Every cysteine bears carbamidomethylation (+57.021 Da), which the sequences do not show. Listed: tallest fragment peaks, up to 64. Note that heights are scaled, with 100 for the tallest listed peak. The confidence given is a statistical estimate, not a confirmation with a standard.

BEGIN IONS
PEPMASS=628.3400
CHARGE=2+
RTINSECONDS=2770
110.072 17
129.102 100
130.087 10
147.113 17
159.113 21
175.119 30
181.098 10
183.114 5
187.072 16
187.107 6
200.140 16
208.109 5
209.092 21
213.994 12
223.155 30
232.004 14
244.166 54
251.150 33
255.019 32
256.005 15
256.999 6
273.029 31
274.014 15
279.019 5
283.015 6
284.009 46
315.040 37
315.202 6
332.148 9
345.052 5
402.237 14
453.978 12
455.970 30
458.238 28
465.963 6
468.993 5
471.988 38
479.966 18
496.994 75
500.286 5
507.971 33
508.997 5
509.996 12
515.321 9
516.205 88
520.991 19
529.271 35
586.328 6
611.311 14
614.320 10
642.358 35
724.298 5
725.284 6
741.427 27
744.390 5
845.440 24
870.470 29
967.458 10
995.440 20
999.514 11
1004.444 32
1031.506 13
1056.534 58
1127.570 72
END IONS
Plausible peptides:
* KAGEEVIAGPER	highly likely
Molecular formula: C53H90N16O19 | Precursor mass error: +6.9 ppm | Explained intensity: 25% | From protein: G-protein coupled receptor-associated sorting protein 2 (GPRASP2, Q96D09) | Taxon: Homo sapiens | Neutral mass: 1254.665 Da
Ions assigned: 175.119 y1, 183.114 b2-NH3, 200.140 b2, 458.238 y4, 529.271 y5, 614.320 b6, 642.358 y6, 741.427 y7, 870.470 y8, 999.514 y9, 1056.534 y10, 1127.570 y11

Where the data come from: This sample is of Homo sapiens origin. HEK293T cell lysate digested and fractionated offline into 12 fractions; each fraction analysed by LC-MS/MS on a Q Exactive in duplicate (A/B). Sample details: strain: HEK293T; material: cells; method: Q Exactive, data-dependent MS/MS. Digestion enzyme: trypsin. Fragmentation mode: HCD.